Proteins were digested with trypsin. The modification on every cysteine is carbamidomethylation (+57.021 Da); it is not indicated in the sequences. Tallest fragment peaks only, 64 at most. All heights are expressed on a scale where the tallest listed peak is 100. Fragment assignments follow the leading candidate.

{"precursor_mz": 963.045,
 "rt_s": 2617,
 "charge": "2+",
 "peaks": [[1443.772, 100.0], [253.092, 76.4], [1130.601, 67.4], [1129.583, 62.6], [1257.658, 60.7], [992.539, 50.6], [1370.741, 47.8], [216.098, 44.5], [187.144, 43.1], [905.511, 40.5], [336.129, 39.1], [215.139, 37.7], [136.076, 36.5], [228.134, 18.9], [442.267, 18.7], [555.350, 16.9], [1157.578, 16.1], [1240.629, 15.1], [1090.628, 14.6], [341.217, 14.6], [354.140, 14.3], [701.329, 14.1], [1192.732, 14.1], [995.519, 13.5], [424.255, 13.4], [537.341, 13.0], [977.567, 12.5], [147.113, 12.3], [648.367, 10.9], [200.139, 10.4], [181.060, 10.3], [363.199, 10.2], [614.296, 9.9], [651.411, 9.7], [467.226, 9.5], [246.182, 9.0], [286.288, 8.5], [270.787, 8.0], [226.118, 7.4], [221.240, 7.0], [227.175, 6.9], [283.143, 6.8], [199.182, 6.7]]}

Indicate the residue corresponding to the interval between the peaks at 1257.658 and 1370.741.
The match is leucine or isoleucine (L/I): gap 113.083, residue mass 113.084.

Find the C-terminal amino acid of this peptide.
Arginine, i.e. R.

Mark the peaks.
y3 +TSR (363.199), y6 +ATL (648.367), y9 +SGI (905.511), y10 +S (992.539), y12 +QH (1257.658), y13 +L (1370.741), b2 +TL (215.139), b4 +LN (442.267), b5 +L (555.350), y12-NH3 (1240.629), b4-H2O (424.255), b5-H2O (537.341), b6-NH3 (651.411), a2 (187.144), int(LL-CO) (199.182), int(LN-CO) (200.139), int(LL) (227.175), int(LN) (228.134), int(LLN) (341.217)

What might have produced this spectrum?
TLLNLLQHSSGIATLTSR
How sure: 0.99